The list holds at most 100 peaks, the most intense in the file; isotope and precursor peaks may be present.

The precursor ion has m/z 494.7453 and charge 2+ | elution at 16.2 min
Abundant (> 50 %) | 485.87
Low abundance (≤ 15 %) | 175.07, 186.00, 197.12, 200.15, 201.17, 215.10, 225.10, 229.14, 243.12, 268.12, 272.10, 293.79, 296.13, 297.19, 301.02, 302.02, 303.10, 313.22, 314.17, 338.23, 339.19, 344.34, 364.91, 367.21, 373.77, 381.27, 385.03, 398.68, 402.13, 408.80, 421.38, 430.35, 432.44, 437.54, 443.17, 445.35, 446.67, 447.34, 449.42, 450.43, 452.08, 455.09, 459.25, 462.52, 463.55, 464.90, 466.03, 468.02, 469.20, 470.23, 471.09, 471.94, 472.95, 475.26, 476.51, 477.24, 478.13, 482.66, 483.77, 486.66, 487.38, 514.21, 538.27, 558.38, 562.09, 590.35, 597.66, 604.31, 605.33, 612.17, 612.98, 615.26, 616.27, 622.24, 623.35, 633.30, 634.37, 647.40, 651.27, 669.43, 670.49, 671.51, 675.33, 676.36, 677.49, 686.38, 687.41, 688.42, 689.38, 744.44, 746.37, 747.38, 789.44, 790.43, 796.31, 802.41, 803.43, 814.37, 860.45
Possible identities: {"ELAAEHYR": 0.99}
Modified residues: none | Elemental formula: C43H65N13O14 | Intensity explained: 71% | Backbone bonds with an ion: 6 of 7 | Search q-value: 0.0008 | Measured neutral mass: 987.476 Da
Annotated peaks:
* 338.23 = y2
* 475.26 = y3
* 604.31 = y4
* 675.33 = y5
* 746.37 = y6
* 373.77 = y6²⁺
* 430.35 = y7²⁺
* 485.87 = prec-H2O²⁺
* 605.33 = y4 iso1
* 676.36 = y5 iso1
* 747.38 = y6 iso1

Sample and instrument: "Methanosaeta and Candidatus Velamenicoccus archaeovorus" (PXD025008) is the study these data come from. Sample details: run type: fraction series; organism: Methanosaeta and Candidatus Velamenicoccus archaeovorus (enrichment culture); material: cells; medium: methanogenic medium with limonene as carbon source; fraction: gel slice 10. Proteins were cut into peptides with trypsin. MS instrument: LTQ Orbitrap Velos | fragmentation: CID. MS2 resolution: low (0.5 m/z tolerance).